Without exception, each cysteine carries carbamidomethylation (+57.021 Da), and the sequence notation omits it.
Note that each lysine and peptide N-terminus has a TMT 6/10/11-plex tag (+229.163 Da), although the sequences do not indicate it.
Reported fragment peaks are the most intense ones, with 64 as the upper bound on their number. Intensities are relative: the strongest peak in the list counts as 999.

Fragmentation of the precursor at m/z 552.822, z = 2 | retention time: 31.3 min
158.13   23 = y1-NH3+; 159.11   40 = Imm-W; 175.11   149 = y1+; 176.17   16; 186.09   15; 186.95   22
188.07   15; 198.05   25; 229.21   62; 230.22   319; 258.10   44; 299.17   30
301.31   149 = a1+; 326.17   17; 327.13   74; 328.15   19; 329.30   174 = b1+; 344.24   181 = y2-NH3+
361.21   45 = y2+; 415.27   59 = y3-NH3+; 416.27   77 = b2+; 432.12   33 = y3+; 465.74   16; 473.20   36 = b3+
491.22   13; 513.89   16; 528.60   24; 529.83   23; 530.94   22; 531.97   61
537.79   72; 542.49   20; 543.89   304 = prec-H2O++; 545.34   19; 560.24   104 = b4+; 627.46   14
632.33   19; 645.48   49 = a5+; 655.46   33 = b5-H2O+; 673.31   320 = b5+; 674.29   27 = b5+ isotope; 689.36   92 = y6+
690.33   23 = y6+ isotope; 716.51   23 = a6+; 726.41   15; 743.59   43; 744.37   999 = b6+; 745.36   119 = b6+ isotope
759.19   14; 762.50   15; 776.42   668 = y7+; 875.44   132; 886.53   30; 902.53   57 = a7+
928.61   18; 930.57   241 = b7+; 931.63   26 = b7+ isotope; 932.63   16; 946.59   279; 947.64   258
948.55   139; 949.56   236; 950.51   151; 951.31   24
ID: VSGSLAWR, firm, 99%
PTMs: only the fixed ones; Chemical formula: C47[13C]4H82N13[15N]O13; Share of listed intensity explained: 63%; Cleavages seen: 7 of 7; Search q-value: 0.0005; Source protein: Peptide-N(4)-(N-acetyl-beta-glucosaminyl)asparagine amidase (Ngly1, Q9JI78); Residues: 456-463; Precursor neutral mass: 1103.629 Da; Stretches of unproven order: none

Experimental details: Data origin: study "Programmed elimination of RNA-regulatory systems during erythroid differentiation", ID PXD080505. Organisms in this study: Homo sapiens and Mus musculus. Conditions of this sample: material: sorted blood reticulocytes; method: TMT multiplexed, SPS-MS3 with FAIMS; fraction: BPRP fraction 11. The peptides result from digestion with trypsin. Precursor fragmentation: CID. Fragment m/z values are accurate only to about 0.5.